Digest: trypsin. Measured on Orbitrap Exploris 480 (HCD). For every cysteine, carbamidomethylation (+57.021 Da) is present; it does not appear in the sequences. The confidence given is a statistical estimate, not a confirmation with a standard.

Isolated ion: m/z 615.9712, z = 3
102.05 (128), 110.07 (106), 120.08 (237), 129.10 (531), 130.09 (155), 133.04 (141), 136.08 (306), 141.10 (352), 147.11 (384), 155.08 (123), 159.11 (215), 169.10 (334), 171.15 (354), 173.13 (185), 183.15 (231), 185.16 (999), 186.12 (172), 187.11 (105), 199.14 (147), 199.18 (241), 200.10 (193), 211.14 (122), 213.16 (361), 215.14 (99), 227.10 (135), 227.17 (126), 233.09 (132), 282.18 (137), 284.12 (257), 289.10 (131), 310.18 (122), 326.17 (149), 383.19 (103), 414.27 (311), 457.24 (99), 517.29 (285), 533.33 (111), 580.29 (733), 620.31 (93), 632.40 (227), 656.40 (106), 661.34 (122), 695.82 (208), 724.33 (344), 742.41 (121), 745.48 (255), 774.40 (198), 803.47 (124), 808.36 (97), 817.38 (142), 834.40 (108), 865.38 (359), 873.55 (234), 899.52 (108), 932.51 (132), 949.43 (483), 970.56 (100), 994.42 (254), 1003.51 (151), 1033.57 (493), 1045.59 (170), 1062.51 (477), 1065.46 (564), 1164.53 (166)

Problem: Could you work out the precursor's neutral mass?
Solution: With 1.00728 as the proton mass, (m/z − 1.00728) × 3 = 1844.892 Da.

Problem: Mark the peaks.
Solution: 147.11 (y1+) | 808.36 (y6+) | 865.38 (y7+) | 994.42 (y8+) | 1065.46 (y9+) | 1164.53 (y10+) | 695.82 (y12++) | 724.33 (y13++) | 817.38 (y15++) | 213.16 (b2+) | 129.10 (y1-H2O+) | 130.09 (y1-NH3+) | 282.18 (b3-H2O+) | 185.16 (a2+) | 284.12 (internal GPE) | 326.17 (internal PEV) | 383.19 (internal VGPE) | 102.05 (Imm-E) | 110.07 (Imm-H) | 120.08 (Imm-F)

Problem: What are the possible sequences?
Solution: LVSVGPEVAEGFDDFHK (99%)
Likely also present: APLDDVYFYK (2+, m/z 615.80): 169.10 (b2+) | 310.18 (y2+) | 457.24 (y3+) | 620.31 (y4+) | 834.40 (y6+) | 949.43 (y7+) | 1062.51 (y8+)